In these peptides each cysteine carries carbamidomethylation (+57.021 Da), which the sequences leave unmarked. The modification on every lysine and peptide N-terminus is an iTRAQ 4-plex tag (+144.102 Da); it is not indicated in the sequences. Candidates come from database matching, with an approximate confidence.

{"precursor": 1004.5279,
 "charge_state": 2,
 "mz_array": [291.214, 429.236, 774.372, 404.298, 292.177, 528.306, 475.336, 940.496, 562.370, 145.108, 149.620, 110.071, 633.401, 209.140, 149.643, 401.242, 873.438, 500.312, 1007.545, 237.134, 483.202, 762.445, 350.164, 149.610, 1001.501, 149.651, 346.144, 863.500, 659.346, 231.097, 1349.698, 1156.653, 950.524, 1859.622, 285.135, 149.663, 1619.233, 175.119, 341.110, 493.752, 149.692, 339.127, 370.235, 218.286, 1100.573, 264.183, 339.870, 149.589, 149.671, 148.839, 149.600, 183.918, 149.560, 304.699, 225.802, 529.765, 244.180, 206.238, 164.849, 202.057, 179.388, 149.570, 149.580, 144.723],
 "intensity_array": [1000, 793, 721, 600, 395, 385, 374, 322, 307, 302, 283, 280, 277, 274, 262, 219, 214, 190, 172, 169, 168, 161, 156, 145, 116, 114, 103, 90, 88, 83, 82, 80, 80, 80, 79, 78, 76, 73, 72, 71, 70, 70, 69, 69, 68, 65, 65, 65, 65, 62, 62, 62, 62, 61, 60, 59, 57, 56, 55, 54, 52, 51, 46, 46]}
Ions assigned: y1 at 291.214, y2 at 404.298, y3 at 475.336, y4 at 562.370, y5 at 633.401, y6 at 762.445, y7 at 863.500, y8 at 950.524, y9 at 1007.545, y12 at 1349.698, b1 at 292.177, b2 at 429.236, b3 at 528.306, b4 at 659.346, b5 at 774.372, b6 at 873.438, b7 at 1001.501, b8++ at 529.765, a1 at 264.183, a2 at 401.242, a3 at 500.312, int(HV-CO) at 209.140, int(TE) at 231.097, int(HV) at 237.134, int(VMD) at 346.144, int(HVMD) at 483.202, imm(H) at 110.071, cleaved tag at 145.108
Shortlist:
1) FHVMDVQGSTEASAIK (0.99)
Monoisotopic mass: 2007.0339 Da; Precursor error: +3.7 ppm; Matched intensity: 71%; Bond coverage: 15 of 15; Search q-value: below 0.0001; Protein match: Protein disulfide-isomerase A4 (Pdia4, P08003); Position in protein: 364-379; Species: Mus musculus; Stretches of unproven order: none

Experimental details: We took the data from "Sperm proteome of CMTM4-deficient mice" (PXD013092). The sample comes from Mus musculus. Sample details: material: sperm; itraq mix: Cmtm4 knockout and wild type. Digestion: trypsin. What were the spectra measured on? Q Exactive.